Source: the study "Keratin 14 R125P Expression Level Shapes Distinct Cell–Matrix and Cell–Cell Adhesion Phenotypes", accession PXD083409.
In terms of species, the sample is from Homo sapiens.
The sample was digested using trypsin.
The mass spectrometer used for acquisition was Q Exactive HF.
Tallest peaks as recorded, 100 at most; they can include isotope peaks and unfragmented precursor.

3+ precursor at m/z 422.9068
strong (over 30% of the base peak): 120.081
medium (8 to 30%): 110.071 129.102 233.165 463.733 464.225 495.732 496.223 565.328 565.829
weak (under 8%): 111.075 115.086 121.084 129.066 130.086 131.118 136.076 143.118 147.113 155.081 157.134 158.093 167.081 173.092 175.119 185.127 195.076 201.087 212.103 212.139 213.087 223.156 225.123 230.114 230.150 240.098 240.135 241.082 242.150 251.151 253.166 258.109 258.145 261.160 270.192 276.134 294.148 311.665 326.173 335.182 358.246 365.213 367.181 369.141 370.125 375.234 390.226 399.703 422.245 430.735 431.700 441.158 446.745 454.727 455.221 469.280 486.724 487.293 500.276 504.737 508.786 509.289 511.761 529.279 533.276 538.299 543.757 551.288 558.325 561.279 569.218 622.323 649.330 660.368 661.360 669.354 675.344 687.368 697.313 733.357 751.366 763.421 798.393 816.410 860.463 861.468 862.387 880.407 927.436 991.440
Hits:
1) HLRPPQYVTR, firm
Theoretical neutral mass: 1265.6993 Da
Precursor error: -0.6 ppm
Explained intensity: 21%
Backbone bonds with an ion: 6 of 9
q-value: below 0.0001
Protein: Protein FAM83H (FAM83H, Q6ZRV2)
Protein positions: 67-76
Taxon: Homo sapiens
Neutral mass: 1265.699 Da
Order taken from the database: P4-Q6, V8-T9
Fragment annotation: 110.07 -> imm(H); 565.33 -> y9^2; 565.83 -> y9^2+i; 175.12 -> y1; 860.46 -> y7; 508.79 -> y8^2; 136.08 -> imm(Y); 538.30 -> y4; 223.16 -> a2; 509.29 -> y8^2+i; 861.47 -> y7+i; 430.74 -> y7^2; 251.15 -> b2; 649.33 -> y5-NH3; 158.09 -> y1-NH3; 390.23 -> b3-NH3; 365.21 -> b6^2; 375.23 -> y3; 446.75 -> b7^2; 111.08 -> imm(H)+i; 500.28 -> y8-NH3^2